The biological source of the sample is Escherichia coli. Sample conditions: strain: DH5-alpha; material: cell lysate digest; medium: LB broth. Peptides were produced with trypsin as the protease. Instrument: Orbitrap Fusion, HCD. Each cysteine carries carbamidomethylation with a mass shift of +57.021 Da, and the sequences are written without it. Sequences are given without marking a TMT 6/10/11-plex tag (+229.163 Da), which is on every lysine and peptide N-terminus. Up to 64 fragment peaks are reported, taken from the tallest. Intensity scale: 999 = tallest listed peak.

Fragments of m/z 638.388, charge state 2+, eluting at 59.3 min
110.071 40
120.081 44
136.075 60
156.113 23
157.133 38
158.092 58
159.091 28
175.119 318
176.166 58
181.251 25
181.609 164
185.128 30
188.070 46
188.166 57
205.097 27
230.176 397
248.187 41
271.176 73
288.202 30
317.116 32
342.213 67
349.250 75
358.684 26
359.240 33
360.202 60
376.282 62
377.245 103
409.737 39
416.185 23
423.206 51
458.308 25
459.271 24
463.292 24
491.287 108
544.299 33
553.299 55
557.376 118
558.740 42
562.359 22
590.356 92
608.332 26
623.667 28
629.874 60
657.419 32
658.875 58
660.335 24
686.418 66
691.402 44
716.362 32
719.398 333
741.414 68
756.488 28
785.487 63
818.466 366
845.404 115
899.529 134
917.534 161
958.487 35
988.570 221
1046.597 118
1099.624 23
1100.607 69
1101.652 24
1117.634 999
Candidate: FNVEVVAIR [99%]
Matched intensity: 47%
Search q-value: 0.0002
Protein match: FKBP-type peptidyl-prolyl cis-trans isomerase SlyD (slyD, P0A9L1)
Protein positions: 132-140
Taxon: Escherichia coli
Order not fixed by the main ion series: none
Annotation:
110.071 40 unassigned
120.081 44 immonium F
136.075 60 unassigned
156.113 23 unassigned
157.133 38 internal-AI-CO
158.092 58 y(1)-NH3
159.091 28 unassigned
175.119 318 y(1)
176.166 58 unassigned
181.251 25 unassigned
181.609 164 unassigned
185.128 30 internal-AI
188.070 46 unassigned
188.166 57 unassigned
205.097 27 unassigned
230.176 397 unassigned
248.187 41 unassigned
271.176 73 y(2)-NH3
288.202 30 y(2)
317.116 32 unassigned
342.213 67 y(3)-NH3
349.250 75 a(1)
358.684 26 unassigned
359.240 33 y(3)
360.202 60 unassigned
376.282 62 unassigned
377.245 103 b(1)
409.737 39 unassigned
416.185 23 unassigned
423.206 51 unassigned
458.308 25 y(4)
459.271 24 unassigned
463.292 24 a(2)
491.287 108 b(2)
544.299 33 unassigned
553.299 55 unassigned
557.376 118 y(5)
558.740 42 unassigned
562.359 22 a(3)
590.356 92 b(3)
608.332 26 unassigned
623.667 28 unassigned
629.874 60 prec-NH3++
657.419 32 unassigned
658.875 58 unassigned
660.335 24 unassigned
686.418 66 y(6)
691.402 44 a(4)
716.362 32 unassigned
719.398 333 b(4)
741.414 68 unassigned
756.488 28 unassigned
785.487 63 y(7)
818.466 366 b(5)
845.404 115 unassigned
899.529 134 y(8)
917.534 161 b(6)
958.487 35 unassigned
988.570 221 b(7)
1046.597 118 unassigned
1099.624 23 unassigned
1100.607 69 unassigned
1101.652 24 b(8)
1117.634 999 unassigned